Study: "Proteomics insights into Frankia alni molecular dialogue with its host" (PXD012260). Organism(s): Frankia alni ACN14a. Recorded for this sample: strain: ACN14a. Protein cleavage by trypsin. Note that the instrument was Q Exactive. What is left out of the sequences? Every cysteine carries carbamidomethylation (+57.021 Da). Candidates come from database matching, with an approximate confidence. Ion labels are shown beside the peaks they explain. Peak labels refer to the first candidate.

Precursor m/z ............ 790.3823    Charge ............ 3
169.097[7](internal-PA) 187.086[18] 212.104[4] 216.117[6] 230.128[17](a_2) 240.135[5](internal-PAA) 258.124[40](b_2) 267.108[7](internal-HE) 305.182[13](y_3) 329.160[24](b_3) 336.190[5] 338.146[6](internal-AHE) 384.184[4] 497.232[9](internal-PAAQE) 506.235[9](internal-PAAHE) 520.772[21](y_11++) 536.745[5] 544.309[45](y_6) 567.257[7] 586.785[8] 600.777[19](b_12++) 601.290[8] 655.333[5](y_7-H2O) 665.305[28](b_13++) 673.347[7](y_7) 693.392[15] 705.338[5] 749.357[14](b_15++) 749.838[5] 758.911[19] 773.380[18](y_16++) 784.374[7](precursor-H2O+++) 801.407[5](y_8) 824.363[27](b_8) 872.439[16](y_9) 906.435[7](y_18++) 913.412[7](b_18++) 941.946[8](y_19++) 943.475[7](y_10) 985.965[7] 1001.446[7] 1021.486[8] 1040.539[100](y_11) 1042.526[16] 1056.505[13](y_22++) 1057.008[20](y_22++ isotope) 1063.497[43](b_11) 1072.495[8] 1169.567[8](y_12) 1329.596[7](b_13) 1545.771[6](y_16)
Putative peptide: AWAASAHEPAAHEPAAQEPAASAK
Est. probability: 99%
Runners-up: none close
Mass error: +2.3 ppm
Matched intensity: 79%
Backbone bonds with an ion: 14 of 23
Species: Frankia alni
Measured neutral mass: 2368.125 Da